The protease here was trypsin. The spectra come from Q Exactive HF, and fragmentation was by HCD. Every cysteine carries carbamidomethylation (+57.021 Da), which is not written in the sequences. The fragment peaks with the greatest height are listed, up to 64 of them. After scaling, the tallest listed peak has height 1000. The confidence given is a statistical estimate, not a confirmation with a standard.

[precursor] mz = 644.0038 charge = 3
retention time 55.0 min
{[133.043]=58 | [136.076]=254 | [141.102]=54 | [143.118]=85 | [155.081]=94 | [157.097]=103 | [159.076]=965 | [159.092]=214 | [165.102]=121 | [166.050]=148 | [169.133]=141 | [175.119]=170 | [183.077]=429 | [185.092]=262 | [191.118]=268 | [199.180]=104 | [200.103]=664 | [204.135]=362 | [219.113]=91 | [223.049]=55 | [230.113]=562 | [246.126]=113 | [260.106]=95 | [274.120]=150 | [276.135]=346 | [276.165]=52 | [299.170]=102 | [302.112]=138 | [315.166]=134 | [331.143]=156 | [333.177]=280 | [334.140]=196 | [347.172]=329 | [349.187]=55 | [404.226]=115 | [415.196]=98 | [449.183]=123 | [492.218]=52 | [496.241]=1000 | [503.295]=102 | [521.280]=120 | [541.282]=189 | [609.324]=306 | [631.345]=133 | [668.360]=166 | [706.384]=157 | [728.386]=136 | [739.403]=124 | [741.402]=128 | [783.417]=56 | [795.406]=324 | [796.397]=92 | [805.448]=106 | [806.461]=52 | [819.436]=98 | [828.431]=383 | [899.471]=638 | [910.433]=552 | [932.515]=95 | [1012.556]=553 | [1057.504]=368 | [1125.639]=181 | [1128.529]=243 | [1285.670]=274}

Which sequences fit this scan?
- AQFQAVCIIASSLHQTR (confidence 0.99)

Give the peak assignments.
imm C(cam) at 133.043, y1 at 175.119, b2-17 at 183.077, b2 at 200.103, y2 at 276.165, internal QAV at 299.170, internal AVC at 331.143, b3 at 347.172, y3 at 404.226, y4 at 541.282, y13^2+ at 728.386, y6 at 741.402, y14-18^2+ at 783.417, y7 at 828.431, y8 at 899.471, y9 at 1012.556, y10 at 1125.639, y11 at 1285.670